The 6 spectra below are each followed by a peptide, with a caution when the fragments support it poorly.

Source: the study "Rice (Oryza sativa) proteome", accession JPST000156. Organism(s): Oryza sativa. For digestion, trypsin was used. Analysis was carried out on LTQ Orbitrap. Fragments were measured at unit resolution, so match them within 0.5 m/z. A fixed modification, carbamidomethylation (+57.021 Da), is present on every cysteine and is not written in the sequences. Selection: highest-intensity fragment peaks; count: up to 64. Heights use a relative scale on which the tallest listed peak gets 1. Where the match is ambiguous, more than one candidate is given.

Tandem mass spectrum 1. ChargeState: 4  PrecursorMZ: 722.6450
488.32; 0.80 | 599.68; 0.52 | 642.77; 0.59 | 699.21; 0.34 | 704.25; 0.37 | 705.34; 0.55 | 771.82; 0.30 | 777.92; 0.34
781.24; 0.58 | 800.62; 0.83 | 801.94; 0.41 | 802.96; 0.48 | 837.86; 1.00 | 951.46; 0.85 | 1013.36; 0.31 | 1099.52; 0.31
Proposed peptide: VGAGAPVYLSAVLEYLAAEVLELAGNAAR
Chance of being right: 0.60
Measured neutral mass: 2886.551 Da
Fragment assignments:
488.32; 0.80 y5 | 599.68; 0.52 ? | 642.77; 0.59 ? | 699.21; 0.34 y14²⁺ | 704.25; 0.37 ? | 705.34; 0.55 ? | 771.82; 0.30 y15-H2O²⁺ | 777.92; 0.34 ?
781.24; 0.58 y15²⁺ | 800.62; 0.83 ? | 801.94; 0.41 ? | 802.96; 0.48 ? | 837.86; 1.00 b17²⁺ | 951.46; 0.85 y18²⁺ | 1013.36; 0.31 y10 | 1099.52; 0.31 ?

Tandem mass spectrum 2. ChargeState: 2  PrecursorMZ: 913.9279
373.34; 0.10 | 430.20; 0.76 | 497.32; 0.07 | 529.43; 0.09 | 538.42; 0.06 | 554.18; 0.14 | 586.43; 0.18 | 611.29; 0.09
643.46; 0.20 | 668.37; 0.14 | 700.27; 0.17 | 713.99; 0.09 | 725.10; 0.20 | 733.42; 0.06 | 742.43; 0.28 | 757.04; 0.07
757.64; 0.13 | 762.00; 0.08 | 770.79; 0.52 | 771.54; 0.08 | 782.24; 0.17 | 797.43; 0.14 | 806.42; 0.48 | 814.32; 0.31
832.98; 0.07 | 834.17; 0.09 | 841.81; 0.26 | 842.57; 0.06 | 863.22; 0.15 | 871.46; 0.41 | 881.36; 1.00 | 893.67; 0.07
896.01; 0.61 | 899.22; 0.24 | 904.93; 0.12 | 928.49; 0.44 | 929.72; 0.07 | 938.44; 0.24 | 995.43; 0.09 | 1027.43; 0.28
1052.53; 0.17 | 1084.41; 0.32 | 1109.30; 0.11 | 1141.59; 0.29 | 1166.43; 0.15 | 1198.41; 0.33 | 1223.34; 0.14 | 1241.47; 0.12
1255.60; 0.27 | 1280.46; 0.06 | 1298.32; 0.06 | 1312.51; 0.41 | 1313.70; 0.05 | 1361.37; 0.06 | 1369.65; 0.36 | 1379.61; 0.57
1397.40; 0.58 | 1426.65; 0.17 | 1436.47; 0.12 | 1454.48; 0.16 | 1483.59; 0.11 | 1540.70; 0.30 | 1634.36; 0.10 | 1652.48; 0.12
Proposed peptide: GSAAGGGGGGGGGVGGGGGGGVGPTR
Chance of being right: 0.99
Precursor mass error: -0.2 ppm | Measured neutral mass: 1825.841 Da
Fragment assignments:
373.34; 0.10 y3 or a6 | 430.20; 0.76 y4 | 497.32; 0.07 b8-H2O | 529.43; 0.09 y5 | 538.42; 0.06 ? | 554.18; 0.14 b9-H2O | 586.43; 0.18 y6 | 611.29; 0.09 b10-H2O
643.46; 0.20 y7 | 668.37; 0.14 b11-H2O | 700.27; 0.17 y8 | 713.99; 0.09 y20²⁺ | 725.10; 0.20 b12-H2O | 733.42; 0.06 y21-H2O²⁺ | 742.43; 0.28 y21²⁺ | 757.04; 0.07 ?
757.64; 0.13 ? | 762.00; 0.08 y22-H2O²⁺ | 770.79; 0.52 y22²⁺ | 771.54; 0.08 ? | 782.24; 0.17 b13-H2O | 797.43; 0.14 y10-NH3 or y23-H2O²⁺ | 806.42; 0.48 y23²⁺ | 814.32; 0.31 y10
832.98; 0.07 y24-H2O²⁺ | 834.17; 0.09 ? | 841.81; 0.26 y24²⁺ | 842.57; 0.06 ? | 863.22; 0.15 ? | 871.46; 0.41 y11 | 881.36; 1.00 b14-H2O | 893.67; 0.07 ?
896.01; 0.61 ? | 899.22; 0.24 b14 | 904.93; 0.12 precursor-H2O²⁺ | 928.49; 0.44 y12 | 929.72; 0.07 ? | 938.44; 0.24 b15-H2O | 995.43; 0.09 b16-H2O | 1027.43; 0.28 y13
1052.53; 0.17 b17-H2O | 1084.41; 0.32 y14 | 1109.30; 0.11 b18-H2O | 1141.59; 0.29 y15 | 1166.43; 0.15 b19-H2O | 1198.41; 0.33 y16 | 1223.34; 0.14 b20-H2O | 1241.47; 0.12 b20
1255.60; 0.27 y17 | 1280.46; 0.06 b21-H2O | 1298.32; 0.06 b21 | 1312.51; 0.41 y18 | 1313.70; 0.05 y18 13C | 1361.37; 0.06 ? | 1369.65; 0.36 y19 | 1379.61; 0.57 b22-H2O
1397.40; 0.58 b22 | 1426.65; 0.17 y20 | 1436.47; 0.12 b23-H2O | 1454.48; 0.16 b23 | 1483.59; 0.11 y21 | 1540.70; 0.30 y22 | 1634.36; 0.10 ? | 1652.48; 0.12 b25

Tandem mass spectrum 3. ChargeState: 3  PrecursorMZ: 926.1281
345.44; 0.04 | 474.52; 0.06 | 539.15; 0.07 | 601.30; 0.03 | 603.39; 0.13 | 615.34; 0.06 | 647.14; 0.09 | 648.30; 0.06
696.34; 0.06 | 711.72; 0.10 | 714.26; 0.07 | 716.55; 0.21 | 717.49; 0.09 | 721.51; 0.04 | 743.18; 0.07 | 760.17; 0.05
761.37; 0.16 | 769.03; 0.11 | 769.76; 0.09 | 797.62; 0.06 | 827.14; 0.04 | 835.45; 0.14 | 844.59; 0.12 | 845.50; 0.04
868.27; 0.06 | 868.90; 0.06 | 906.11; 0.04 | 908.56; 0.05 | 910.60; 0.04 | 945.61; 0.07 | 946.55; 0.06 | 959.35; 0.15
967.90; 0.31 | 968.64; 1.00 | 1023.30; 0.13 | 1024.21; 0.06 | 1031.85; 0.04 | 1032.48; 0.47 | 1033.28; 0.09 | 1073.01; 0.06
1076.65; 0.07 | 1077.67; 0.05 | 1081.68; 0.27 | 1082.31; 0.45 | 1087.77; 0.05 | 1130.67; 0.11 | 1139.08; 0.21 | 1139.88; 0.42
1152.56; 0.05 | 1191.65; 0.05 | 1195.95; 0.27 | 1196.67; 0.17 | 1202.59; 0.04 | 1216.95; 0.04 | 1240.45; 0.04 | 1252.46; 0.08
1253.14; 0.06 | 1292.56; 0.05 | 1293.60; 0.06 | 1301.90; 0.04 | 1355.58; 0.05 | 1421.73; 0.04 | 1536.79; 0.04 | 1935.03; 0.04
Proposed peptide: SSVLLDVKPWDDETDMTKLEEAVR
Chance of being right: 0.99
Precursor mass error: -0.4 ppm | Measured neutral mass: 2775.362 Da
Fragment assignments:
345.44; 0.04 y3 | 474.52; 0.06 y4 | 539.15; 0.07 y9²⁺ | 601.30; 0.03 ? | 603.39; 0.13 y5 | 615.34; 0.06 b6 | 647.14; 0.09 y11²⁺ | 648.30; 0.06 ?
696.34; 0.06 b7-H2O | 711.72; 0.10 y12²⁺ | 714.26; 0.07 ? | 716.55; 0.21 y6 | 717.49; 0.09 y6 13C | 721.51; 0.04 y18³⁺ | 743.18; 0.07 b13²⁺ | 760.17; 0.05 ?
761.37; 0.16 ? | 769.03; 0.11 y13²⁺ | 769.76; 0.09 ? | 797.62; 0.06 y20³⁺ | 827.14; 0.04 ? | 835.45; 0.14 y21³⁺ or b22³⁺ | 844.59; 0.12 y7 | 845.50; 0.04 y7 13C
868.27; 0.06 ? | 868.90; 0.06 ? | 906.11; 0.04 ? | 908.56; 0.05 ? | 910.60; 0.04 y15-H2O²⁺ | 945.61; 0.07 y8 | 946.55; 0.06 y8 13C | 959.35; 0.15 y16-H2O²⁺ or y16-NH3²⁺
967.90; 0.31 y16²⁺ | 968.64; 1.00 ? | 1023.30; 0.13 y17-H2O²⁺ | 1024.21; 0.06 ? | 1031.85; 0.04 ? | 1032.48; 0.47 y17²⁺ | 1033.28; 0.09 ? | 1073.01; 0.06 ?
1076.65; 0.07 y9 | 1077.67; 0.05 y9 13C | 1081.68; 0.27 y18²⁺ | 1082.31; 0.45 ? | 1087.77; 0.05 b19²⁺ | 1130.67; 0.11 ? | 1139.08; 0.21 y19²⁺ | 1139.88; 0.42 ?
1152.56; 0.05 ? | 1191.65; 0.05 y10 | 1195.95; 0.27 y20²⁺ | 1196.67; 0.17 ? | 1202.59; 0.04 ? | 1216.95; 0.04 b21²⁺ | 1240.45; 0.04 ? | 1252.46; 0.08 y21²⁺ or b22²⁺
1253.14; 0.06 ? | 1292.56; 0.05 ? | 1293.60; 0.06 ? | 1301.90; 0.04 ? | 1355.58; 0.05 b12 | 1421.73; 0.04 y12 | 1536.79; 0.04 y13 | 1935.03; 0.04 y16

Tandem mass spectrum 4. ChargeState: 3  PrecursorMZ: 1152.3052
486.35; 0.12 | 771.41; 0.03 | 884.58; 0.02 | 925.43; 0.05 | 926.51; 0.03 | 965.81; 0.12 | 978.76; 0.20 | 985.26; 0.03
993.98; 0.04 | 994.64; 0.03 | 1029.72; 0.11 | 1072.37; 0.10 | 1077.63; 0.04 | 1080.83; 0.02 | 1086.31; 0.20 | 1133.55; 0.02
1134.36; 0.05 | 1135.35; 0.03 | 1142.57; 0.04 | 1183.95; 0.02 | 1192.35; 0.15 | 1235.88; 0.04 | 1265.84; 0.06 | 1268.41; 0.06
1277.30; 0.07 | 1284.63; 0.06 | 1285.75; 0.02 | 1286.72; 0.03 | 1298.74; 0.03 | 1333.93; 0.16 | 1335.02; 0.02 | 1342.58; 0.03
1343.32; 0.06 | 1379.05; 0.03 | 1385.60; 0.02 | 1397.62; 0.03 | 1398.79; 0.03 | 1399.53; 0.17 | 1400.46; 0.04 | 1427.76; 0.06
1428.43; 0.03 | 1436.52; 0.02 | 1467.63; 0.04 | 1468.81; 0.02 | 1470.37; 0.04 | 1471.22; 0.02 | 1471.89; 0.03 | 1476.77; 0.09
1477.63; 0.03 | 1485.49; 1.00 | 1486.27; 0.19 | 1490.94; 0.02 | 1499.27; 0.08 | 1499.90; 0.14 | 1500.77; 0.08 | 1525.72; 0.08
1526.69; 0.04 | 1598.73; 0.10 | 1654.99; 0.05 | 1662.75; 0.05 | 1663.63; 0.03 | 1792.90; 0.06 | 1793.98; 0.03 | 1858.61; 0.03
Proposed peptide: SQLQQIARPLYSNPPVHGALIVSTILGDPELK
Chance of being right: 0.99
Precursor mass error: -1.3 ppm | Measured neutral mass: 3453.894 Da
Fragment assignments:
486.35; 0.12 y4 | 771.41; 0.03 y7 | 884.58; 0.02 y8 | 925.43; 0.05 b8 | 926.51; 0.03 b8 13C | 965.81; 0.12 b17²⁺ | 978.76; 0.20 y19²⁺ | 985.26; 0.03 ?
993.98; 0.04 b18²⁺ | 994.64; 0.03 ? | 1029.72; 0.11 b19²⁺ | 1072.37; 0.10 y10 | 1077.63; 0.04 ? | 1080.83; 0.02 ? | 1086.31; 0.20 b20²⁺ | 1133.55; 0.02 ?
1134.36; 0.05 ? | 1135.35; 0.03 ? | 1142.57; 0.04 b21²⁺ | 1183.95; 0.02 ? | 1192.35; 0.15 b22²⁺ | 1235.88; 0.04 b23²⁺ | 1265.84; 0.06 y24²⁺ | 1268.41; 0.06 ?
1277.30; 0.07 ? | 1284.63; 0.06 y12 | 1285.75; 0.02 y12 13C | 1286.72; 0.03 ? | 1298.74; 0.03 b11 | 1333.93; 0.16 b25-H2O²⁺ | 1335.02; 0.02 ? | 1342.58; 0.03 b25²⁺
1343.32; 0.06 ? | 1379.05; 0.03 ? | 1385.60; 0.02 b12 | 1397.62; 0.03 y13 | 1398.79; 0.03 y13 13C | 1399.53; 0.17 b26²⁺ | 1400.46; 0.04 ? | 1427.76; 0.06 b27²⁺
1428.43; 0.03 ? | 1436.52; 0.02 ? | 1467.63; 0.04 ? | 1468.81; 0.02 ? | 1470.37; 0.04 ? | 1471.22; 0.02 ? | 1471.89; 0.03 ? | 1476.77; 0.09 b28-NH3²⁺ or b28-H2O²⁺
1477.63; 0.03 ? | 1485.49; 1.00 b28²⁺ | 1486.27; 0.19 ? | 1490.94; 0.02 ? | 1499.27; 0.08 ? | 1499.90; 0.14 y28²⁺ or b13 | 1500.77; 0.08 ? | 1525.72; 0.08 y15
1526.69; 0.04 y15 13C | 1598.73; 0.10 b30²⁺ | 1654.99; 0.05 b31²⁺ | 1662.75; 0.05 y16 | 1663.63; 0.03 y16 13C | 1792.90; 0.06 b16 | 1793.98; 0.03 b16 13C | 1858.61; 0.03 ?

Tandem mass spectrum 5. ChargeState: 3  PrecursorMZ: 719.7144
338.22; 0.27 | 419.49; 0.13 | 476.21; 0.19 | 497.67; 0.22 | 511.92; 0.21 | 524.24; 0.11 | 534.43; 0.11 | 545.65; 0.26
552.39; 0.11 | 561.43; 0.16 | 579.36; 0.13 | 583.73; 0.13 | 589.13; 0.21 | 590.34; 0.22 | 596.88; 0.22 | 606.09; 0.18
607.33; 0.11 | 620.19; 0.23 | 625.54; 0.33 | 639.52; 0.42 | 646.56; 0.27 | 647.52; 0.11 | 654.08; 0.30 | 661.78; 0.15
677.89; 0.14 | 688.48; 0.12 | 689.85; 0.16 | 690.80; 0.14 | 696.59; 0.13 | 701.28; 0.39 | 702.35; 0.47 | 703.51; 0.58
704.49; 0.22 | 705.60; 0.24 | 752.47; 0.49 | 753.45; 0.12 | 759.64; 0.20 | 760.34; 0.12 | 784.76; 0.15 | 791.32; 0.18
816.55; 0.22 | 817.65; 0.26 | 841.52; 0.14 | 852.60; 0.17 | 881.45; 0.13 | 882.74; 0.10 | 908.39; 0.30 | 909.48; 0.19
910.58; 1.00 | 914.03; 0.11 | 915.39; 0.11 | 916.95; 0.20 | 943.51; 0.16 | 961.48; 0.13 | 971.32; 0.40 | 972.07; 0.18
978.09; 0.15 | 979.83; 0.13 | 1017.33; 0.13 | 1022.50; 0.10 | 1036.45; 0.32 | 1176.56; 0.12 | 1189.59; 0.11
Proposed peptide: SGLALKHSIDVGAGVIDADYR
Chance of being right: 0.99
Precursor mass error: -0.6 ppm | Measured neutral mass: 2156.121 Da
Fragment assignments:
338.22; 0.27 y2 | 419.49; 0.13 ? | 476.21; 0.19 ? | 497.67; 0.22 ? | 511.92; 0.21 b10²⁺ | 524.24; 0.11 y4 | 534.43; 0.11 ? | 545.65; 0.26 ?
552.39; 0.11 b6-H2O or b11-H2O²⁺ | 561.43; 0.16 b11²⁺ | 579.36; 0.13 ? | 583.73; 0.13 ? | 589.13; 0.21 ? | 590.34; 0.22 ? | 596.88; 0.22 ? | 606.09; 0.18 ?
607.33; 0.11 ? | 620.19; 0.23 ? | 625.54; 0.33 b13²⁺ | 639.52; 0.42 y5 | 646.56; 0.27 ? | 647.52; 0.11 ? | 654.08; 0.30 b14²⁺ | 661.78; 0.15 ?
677.89; 0.14 ? | 688.48; 0.12 ? | 689.85; 0.16 ? | 690.80; 0.14 ? | 696.59; 0.13 ? | 701.28; 0.39 ? | 702.35; 0.47 ? | 703.51; 0.58 b15²⁺
704.49; 0.22 ? | 705.60; 0.24 ? | 752.47; 0.49 y6 | 753.45; 0.12 y6 13C | 759.64; 0.20 ? | 760.34; 0.12 b16²⁺ | 784.76; 0.15 ? | 791.32; 0.18 ?
816.55; 0.22 ? | 817.65; 0.26 b17²⁺ | 841.52; 0.14 ? | 852.60; 0.17 ? | 881.45; 0.13 ? | 882.74; 0.10 ? | 908.39; 0.30 y8 | 909.48; 0.19 y8 13C
910.58; 1.00 b19²⁺ | 914.03; 0.11 ? | 915.39; 0.11 y17²⁺ | 916.95; 0.20 ? | 943.51; 0.16 ? | 961.48; 0.13 y9-H2O | 971.32; 0.40 ? | 972.07; 0.18 ?
978.09; 0.15 ? | 979.83; 0.13 ? | 1017.33; 0.13 ? | 1022.50; 0.10 b10 | 1036.45; 0.32 y10 | 1176.56; 0.12 ? | 1189.59; 0.11 ?

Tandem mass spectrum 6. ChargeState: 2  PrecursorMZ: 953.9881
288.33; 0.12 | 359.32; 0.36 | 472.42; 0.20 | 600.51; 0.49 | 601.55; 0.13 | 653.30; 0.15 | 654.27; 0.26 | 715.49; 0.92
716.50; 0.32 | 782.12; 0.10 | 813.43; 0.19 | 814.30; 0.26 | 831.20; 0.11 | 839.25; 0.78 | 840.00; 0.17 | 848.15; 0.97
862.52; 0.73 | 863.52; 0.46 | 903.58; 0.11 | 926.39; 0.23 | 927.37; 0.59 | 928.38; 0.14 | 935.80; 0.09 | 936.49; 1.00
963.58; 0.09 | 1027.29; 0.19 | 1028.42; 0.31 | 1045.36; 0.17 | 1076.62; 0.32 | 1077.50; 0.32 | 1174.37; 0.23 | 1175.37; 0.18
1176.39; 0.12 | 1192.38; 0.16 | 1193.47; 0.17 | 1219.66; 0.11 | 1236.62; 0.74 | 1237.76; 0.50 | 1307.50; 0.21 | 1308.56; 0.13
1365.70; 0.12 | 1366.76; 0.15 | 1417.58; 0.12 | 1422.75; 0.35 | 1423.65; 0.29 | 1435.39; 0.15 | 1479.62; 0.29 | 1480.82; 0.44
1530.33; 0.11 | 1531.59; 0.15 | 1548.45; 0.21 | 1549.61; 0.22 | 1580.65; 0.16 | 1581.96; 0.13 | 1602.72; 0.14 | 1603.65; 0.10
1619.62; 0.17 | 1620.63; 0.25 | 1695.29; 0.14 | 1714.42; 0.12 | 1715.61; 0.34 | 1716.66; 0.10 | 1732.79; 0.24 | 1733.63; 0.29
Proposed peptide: IVNTGGECLTFDQLALR
Chance of being right: 0.99
Precursor mass error: -0.1 ppm | Measured neutral mass: 1905.962 Da
Fragment assignments:
288.33; 0.12 y2 | 359.32; 0.36 y3 | 472.42; 0.20 y4 | 600.51; 0.49 y5 | 601.55; 0.13 y5 13C | 653.30; 0.15 b7-H2O | 654.27; 0.26 b7-NH3 | 715.49; 0.92 y6
716.50; 0.32 y6 13C | 782.12; 0.10 ? | 813.43; 0.19 b8-H2O | 814.30; 0.26 b8-NH3 | 831.20; 0.11 ? | 839.25; 0.78 ? | 840.00; 0.17 ? | 848.15; 0.97 y15²⁺
862.52; 0.73 y7 | 863.52; 0.46 y7 13C | 903.58; 0.11 ? | 926.39; 0.23 b9-H2O | 927.37; 0.59 ? | 928.38; 0.14 ? | 935.80; 0.09 ? | 936.49; 1.00 ?
963.58; 0.09 y8 | 1027.29; 0.19 ? | 1028.42; 0.31 ? | 1045.36; 0.17 ? | 1076.62; 0.32 y9 | 1077.50; 0.32 ? | 1174.37; 0.23 ? | 1175.37; 0.18 ?
1176.39; 0.12 ? | 1192.38; 0.16 ? | 1193.47; 0.17 ? | 1219.66; 0.11 y10-NH3 | 1236.62; 0.74 y10 | 1237.76; 0.50 y10 13C | 1307.50; 0.21 b12 | 1308.56; 0.13 b12 13C
1365.70; 0.12 y11 | 1366.76; 0.15 ? | 1417.58; 0.12 b13-H2O | 1422.75; 0.35 y12 | 1423.65; 0.29 y12 13C | 1435.39; 0.15 ? | 1479.62; 0.29 y13 | 1480.82; 0.44 ?
1530.33; 0.11 ? | 1531.59; 0.15 ? | 1548.45; 0.21 ? | 1549.61; 0.22 ? | 1580.65; 0.16 ? | 1581.96; 0.13 ? | 1602.72; 0.14 b15-NH3 | 1603.65; 0.10 b15-NH3 13C
1619.62; 0.17 ? | 1620.63; 0.25 ? | 1695.29; 0.14 ? | 1714.42; 0.12 ? | 1715.61; 0.34 ? | 1716.66; 0.10 ? | 1732.79; 0.24 b16 | 1733.63; 0.29 b16 13C